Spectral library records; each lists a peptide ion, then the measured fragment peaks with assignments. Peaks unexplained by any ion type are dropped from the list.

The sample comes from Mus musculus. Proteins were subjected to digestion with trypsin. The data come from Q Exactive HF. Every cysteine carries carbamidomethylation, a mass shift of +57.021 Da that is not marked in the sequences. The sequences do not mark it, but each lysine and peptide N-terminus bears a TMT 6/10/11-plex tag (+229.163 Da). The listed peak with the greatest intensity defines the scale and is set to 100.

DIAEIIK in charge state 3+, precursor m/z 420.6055
{102.056, 15} imm. E
{230.171, 24} intact tag
{345.197, 44} b1
{359.249, 3} y1-NH3
{376.276, 100} y1
{430.287, 18} a2
{458.282, 51} b2
{489.361, 62} y2
{501.323, 8} a3
{529.319, 65} b3
{602.447, 7} y3
{630.367, 21} a4
{658.362, 79} b4
{731.489, 1} y4
{743.449, 2} a5
{771.446, 4} b5
Assignment confidence: 99%

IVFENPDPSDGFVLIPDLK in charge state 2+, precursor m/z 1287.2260
{120.081, 11} imm. F
{213.087, 12} internal-PD
{230.171, 100} intact tag
{282.109, 5} internal-DPS-H2O
{300.119, 10} internal-DPS
{304.166, 7} internal-GFV
{315.260, 35} a1
{343.255, 70} b1
{357.141, 6} internal-PSDG
{376.276, 33} y1
{414.328, 8} a2
{442.323, 64} b2
{489.360, 84} y2
{504.210, 11} internal-PSDGF
{512.201, 5} internal-PDPSD
{561.398, 10} a3
{589.393, 30} b3
{603.278, 11} internal-PSDGFV
{604.390, 5} y3
{690.439, 15} a4
{701.441, 95} y4
{718.436, 42} b4
{804.484, 11} a5
{814.528, 11} y5
{832.479, 35} b5
{927.610, 7} y6
{1044.559, 35} b7
Assignment confidence: 99%

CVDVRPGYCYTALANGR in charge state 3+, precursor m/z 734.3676
{112.087, 22} imm. R-NH3
{133.043, 9} imm. C(cam)
{136.076, 42} imm. Y
{155.082, 16} internal-PG
{158.093, 22} y1-NH3
{175.119, 38} y1
{230.171, 82} intact tag
{232.141, 9} y2
{318.145, 9} internal-PGY
{329.157, 9} y3-NH3
{362.206, 16} a1
{390.201, 32} b1
{417.220, 13} y4
{478.174, 9} internal-PGYC
{489.270, 15} b2
{530.307, 11} y5
{601.344, 16} y6
{604.297, 100} b3
{668.822, 9} b9^2+
{702.390, 21} y7
{703.364, 11} b4
{799.400, 58} y14^2+
{800.880, 18} b11^2+
{836.392, 13} b12^2+
{842.440, 21} b5-NH3
{865.456, 15} y8
{1025.484, 16} y9
{1245.571, 9} y11
{1342.624, 40} y12
Assignment confidence: 99%

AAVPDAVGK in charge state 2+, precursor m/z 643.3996
{213.088, 7} internal-PD
{230.171, 100} intact tag
{273.213, 21} a1
{284.124, 11} internal-PDA
{301.208, 39} b1
{344.250, 20} a2
{372.245, 90} b2
{376.277, 23} y1
{433.298, 30} y2
{443.318, 23} a3
{471.314, 41} b3
{532.366, 9} y3
{603.404, 27} y4
{683.394, 14} b5
{718.430, 5} y5
{754.431, 7} b6
{815.484, 45} y6
{914.549, 4} y7
Assignment confidence: 99%

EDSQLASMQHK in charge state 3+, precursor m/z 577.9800
{101.072, 14} imm. Q
{102.056, 5} imm. E
{104.053, 7} imm. M
{110.072, 27} imm. H
{230.171, 100} intact tag
{257.172, 7} y2^2+
{359.213, 6} b1
{376.276, 43} y1
{474.240, 16} b2
{513.335, 19} y2
{543.261, 5} b3-H2O
{561.273, 12} b3
{624.368, 8} y3-NH3
{661.336, 14} a4
{689.332, 46} b4
{774.420, 5} a5
{802.416, 14} b5
{873.461, 7} b6
{942.476, 6} b7-H2O
{960.488, 5} b7
Assignment confidence: 99%